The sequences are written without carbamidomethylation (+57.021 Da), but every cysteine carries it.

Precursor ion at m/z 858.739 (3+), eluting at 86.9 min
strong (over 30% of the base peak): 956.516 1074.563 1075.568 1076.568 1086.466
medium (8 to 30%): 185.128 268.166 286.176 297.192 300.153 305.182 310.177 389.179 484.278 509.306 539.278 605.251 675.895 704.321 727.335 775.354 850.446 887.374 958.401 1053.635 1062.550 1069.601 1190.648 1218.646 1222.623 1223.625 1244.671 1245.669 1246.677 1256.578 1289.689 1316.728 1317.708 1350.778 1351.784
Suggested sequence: [Acetyl]-QAFTDVATGSLGQGLGAACGMAYTGK - 0.40
What each peak is: 305.182 (y3), 539.278 (y5), 727.335 (y7), 887.374 (y8), 958.401 (y9), 1086.466 (y11), 1256.578 (y13), 389.179 (b3), 605.251 (b5), 704.321 (b6), 775.354 (b7)

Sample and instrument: Sample organism: Mus musculus. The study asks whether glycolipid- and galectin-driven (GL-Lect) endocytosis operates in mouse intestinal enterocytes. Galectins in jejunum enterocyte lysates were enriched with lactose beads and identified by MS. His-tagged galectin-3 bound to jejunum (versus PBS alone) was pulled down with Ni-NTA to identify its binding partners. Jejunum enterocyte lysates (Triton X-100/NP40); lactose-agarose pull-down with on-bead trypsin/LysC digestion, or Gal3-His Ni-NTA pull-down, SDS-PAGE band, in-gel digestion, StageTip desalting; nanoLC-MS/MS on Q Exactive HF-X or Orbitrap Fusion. The sample: strain: C57BL/6; material: jejunum enterocytes. Protease for the digest: trypsin. The peptide ions were fragmented by HCD.